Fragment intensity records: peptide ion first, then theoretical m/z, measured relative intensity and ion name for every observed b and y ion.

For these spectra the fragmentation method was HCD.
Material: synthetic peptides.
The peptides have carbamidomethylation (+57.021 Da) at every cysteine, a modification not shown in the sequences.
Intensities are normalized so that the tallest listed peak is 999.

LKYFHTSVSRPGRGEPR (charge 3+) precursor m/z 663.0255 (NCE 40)
  175.1190 [310] <y1>
  242.1863 [180] <b2>
  272.1717 [999] <y2>
  384.7092 [40] <y7 2+>
  405.2496 [180] <b3>
  439.2320 [30] <b7 2+>
  458.2358 [60] <y4>
  462.7597 [20] <y8 2+>
  599.3260 [90] <y11 2+>
  614.3369 [20] <y5>
  649.8499 [160] <y12 2+>
  671.3583 [20] <y6>
  689.3770 [30] <b5>
  718.3793 [140] <y13 2+>
  768.4111 [90] <y7>
  791.9135 [120] <y14 2+>
  793.9312 [20] <b14 2+>
  858.4525 [40] <b15 2+>
  873.4451 [160] <y15 2+>
  937.4926 [30] <y16 2+>
  976.5251 [20] <b8>

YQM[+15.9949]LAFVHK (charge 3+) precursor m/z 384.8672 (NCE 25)
  147.1128 [130] <y1>
  192.1237 [40] <y3 2+>
  265.6579 [200] <y4 2+>
  284.1717 [549] <y2>
  292.1292 [340] <b2>
  301.1765 [60] <y5 2+>
  357.7185 [40] <y6 2+>
  383.2401 [410] <y3>
  431.2362 [150] <y7 2+>
  439.1646 [639] <b3>
  495.2655 [110] <y8 2+>
  530.3085 [999] <y4>
  552.2487 [450] <b4>
  601.3456 [360] <y5>
  623.2858 [100] <b5>
  714.4297 [100] <y6>
  770.3542 [20] <b6>

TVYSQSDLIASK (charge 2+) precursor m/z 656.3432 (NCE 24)
  147.1128 [30] <y1>
  201.1234 [859] <b2>
  234.1448 [90] <y2>
  305.1819 [210] <y3>
  364.1867 [160] <b3>
  418.2660 [60] <y4>
  431.2375 [70] <y8 2+>
  451.2187 [40] <b4>
  474.7535 [20] <y9 2+>
  531.3501 [40] <y5>
  556.2852 [739] <y10 2+>
  579.2773 [20] <b5>
  605.8193 [30] <y11 2+>
  646.3770 [60] <y6>
  666.3093 [10] <b6>
  733.4091 [240] <y7>
  861.4677 [170] <y8>
  894.4203 [10] <b8>
  948.4996 [480] <y9>
  1007.5044 [20] <b9>
  1111.5630 [999] <y10>

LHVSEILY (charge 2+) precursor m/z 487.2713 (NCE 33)
  182.0812 [999] <y1>
  251.1503 [370] <b2>
  295.1652 [230] <y2>
  350.2187 [350] <b3>
  437.2507 [60] <b4>
  566.2933 [709] <b5>
  679.3774 [859] <b6>
  792.4614 [140] <b7>